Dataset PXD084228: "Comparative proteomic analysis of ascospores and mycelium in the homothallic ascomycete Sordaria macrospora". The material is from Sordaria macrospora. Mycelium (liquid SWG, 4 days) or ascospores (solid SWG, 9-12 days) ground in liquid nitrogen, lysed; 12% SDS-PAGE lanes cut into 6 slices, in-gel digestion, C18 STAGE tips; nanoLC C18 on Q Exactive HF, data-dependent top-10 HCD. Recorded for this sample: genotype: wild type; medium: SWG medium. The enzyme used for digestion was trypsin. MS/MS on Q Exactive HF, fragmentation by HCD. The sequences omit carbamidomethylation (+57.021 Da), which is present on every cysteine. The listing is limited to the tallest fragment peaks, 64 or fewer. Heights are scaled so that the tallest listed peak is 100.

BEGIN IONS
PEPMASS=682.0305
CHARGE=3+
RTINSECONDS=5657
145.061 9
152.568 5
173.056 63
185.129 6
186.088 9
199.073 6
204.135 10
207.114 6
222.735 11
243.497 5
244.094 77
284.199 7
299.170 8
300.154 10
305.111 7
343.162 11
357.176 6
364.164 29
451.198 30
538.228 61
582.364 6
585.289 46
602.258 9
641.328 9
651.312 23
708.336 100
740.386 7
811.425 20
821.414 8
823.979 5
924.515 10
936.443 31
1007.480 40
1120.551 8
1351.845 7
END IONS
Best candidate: DGAVGQLVALIADLGLSSCGK (0.99)
Share of listed intensity explained: 84%
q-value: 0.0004
Neutral mass: 2043.070 Da
Fragment matches: a2 145.061; b2 173.056; internal AL 185.129; internal GQ 186.088; y2 204.135; b3 244.094; internal LVA 284.199; internal GQL 299.170; internal IAD 300.154; b4 343.162; internal ADLG 357.176; y3 364.164; y4 451.198; y5 538.228; b7 641.328; y6 651.312; y7 708.336; b8 740.386; b9 811.425; y8 821.414; b10 924.515; y9 936.443; y10 1007.480; y11 1120.551